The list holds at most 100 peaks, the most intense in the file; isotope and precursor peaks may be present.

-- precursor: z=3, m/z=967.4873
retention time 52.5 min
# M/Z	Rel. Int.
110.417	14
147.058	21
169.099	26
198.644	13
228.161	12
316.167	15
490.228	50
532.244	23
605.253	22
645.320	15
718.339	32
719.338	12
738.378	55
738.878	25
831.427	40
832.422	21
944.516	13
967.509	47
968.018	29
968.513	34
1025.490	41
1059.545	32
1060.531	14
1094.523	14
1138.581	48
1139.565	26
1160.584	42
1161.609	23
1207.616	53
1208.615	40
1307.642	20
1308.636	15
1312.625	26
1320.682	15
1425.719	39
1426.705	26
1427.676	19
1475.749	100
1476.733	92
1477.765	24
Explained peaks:
490.228: y4
605.253: y5
718.339: y6
831.427: y7
944.516: y8
1059.545: y9
1160.584: y10
1307.642: y11
1475.749: y13
738.378: y13 2+
1025.490: b10
1138.581: b11
1312.625: b12
1425.719: b13
645.320: y11-H2O 2+
169.099: internal AP
316.167: internal PAF
532.244: internal PAFTD
719.338: y6 isotope
738.878: y13 2+ isotope
1308.636: y11 isotope
Candidate: GFVAPHGMDLIC[+71.0371]IPAFTDIIIDGEER, fairly confident, 90%
Mods: propionamide on C12 | Formula: C130H202N32O39S2 | Calculated monoisotopic mass: 2899.4248 Da | Precursor error: +5.2 ppm | Backbone bonds with an ion: 12 of 25 | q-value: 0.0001 | Measured neutral mass: 2899.440 Da | Order not shown by the fragments: G1-L10, P14-A15, G23-R26

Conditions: Species sampled: Desulfofundulus sp. TPOSR. Digestion was done with trypsin. Instrument = Orbitrap Exploris 480; fragmentation = HCD.